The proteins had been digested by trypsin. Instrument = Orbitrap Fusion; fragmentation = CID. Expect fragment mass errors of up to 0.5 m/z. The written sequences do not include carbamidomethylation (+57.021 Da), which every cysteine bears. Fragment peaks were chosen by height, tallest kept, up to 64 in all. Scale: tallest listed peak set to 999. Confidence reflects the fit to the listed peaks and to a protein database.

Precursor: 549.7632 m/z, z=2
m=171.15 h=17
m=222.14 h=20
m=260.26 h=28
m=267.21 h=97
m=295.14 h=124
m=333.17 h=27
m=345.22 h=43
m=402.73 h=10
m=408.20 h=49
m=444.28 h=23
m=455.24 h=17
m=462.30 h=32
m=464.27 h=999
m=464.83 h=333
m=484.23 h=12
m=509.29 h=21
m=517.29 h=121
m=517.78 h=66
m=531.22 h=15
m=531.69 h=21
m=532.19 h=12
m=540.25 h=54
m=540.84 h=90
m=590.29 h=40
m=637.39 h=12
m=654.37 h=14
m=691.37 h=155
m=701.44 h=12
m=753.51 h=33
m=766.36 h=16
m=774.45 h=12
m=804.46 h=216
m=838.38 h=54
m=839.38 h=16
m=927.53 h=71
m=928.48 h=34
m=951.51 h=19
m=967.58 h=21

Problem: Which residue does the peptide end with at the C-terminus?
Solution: Arginine (R)

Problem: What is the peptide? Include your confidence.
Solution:
  MYITQEGTR (firm)

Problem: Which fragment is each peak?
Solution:
a2: 267.21
b2: 295.14
y3: 333.17
b3: 408.20
y4-18: 444.28
y4: 462.30
b4: 509.29
precursor-18^2+: 540.84
y5: 590.29
y6: 691.37
b6: 766.36
y7: 804.46
y8: 967.58

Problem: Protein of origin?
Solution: MHD domain-containing protein (AB1Y20_016613, A0AB34IAB7), residues 131 to 139.

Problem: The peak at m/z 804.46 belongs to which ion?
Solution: Assignment for m/z 804.46: y7, i.e. the last 7 residues (ITQEGTR), charge 1+.

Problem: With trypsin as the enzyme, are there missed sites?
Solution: None present.

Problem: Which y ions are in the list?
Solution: y3, y4, y5, y6, y7 and y8.